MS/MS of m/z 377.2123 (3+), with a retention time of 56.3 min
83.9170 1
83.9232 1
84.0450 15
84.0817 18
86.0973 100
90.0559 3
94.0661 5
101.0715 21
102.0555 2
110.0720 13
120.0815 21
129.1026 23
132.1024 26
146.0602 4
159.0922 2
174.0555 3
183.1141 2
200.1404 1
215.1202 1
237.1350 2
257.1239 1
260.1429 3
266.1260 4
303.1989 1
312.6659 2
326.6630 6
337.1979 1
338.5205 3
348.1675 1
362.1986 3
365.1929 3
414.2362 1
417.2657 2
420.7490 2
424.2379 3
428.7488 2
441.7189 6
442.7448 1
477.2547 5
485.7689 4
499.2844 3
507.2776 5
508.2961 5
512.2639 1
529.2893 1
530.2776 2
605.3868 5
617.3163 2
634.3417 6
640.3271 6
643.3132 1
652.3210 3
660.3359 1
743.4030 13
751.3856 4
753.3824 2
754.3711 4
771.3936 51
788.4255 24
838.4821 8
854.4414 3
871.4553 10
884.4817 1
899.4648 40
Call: KMFQVHQVL
Match confidence: 0.98
Modified residues: none
Formula: C52H84N14O12S
Calculated mass: 1128.6114 Da
Explained intensity: 67%
Backbone bonds with an ion: 5 of 8
Species: Homo sapiens
Observed mass: 1128.615 Da
Order not fixed by the main ion series: K1-M2, F3-V5
Identified fragments: imm L/I (86.0973) | b6 (771.3936) | b7 (899.4648) | y1 (132.1024) | imm F (120.0815) | imm Q (101.0715) | imm K-NH3 (84.0817) | imm Q-NH3 (84.0450) | imm H (110.0720) | a6 (743.4030) | b7-NH3^2+ (441.7189) | b5 (634.3417) | int HQ (266.1260) | b6-NH3 (754.3711) | int QVH (365.1929) | b2 (260.1429) | int VH (237.1350) | b5-NH3 (617.3163) | b6-H2O (753.3824) | int FQVH (512.2639)

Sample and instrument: The sample was sourced from Homo sapiens. These are peptides measured without any protease digest. Recorded on orbitrap.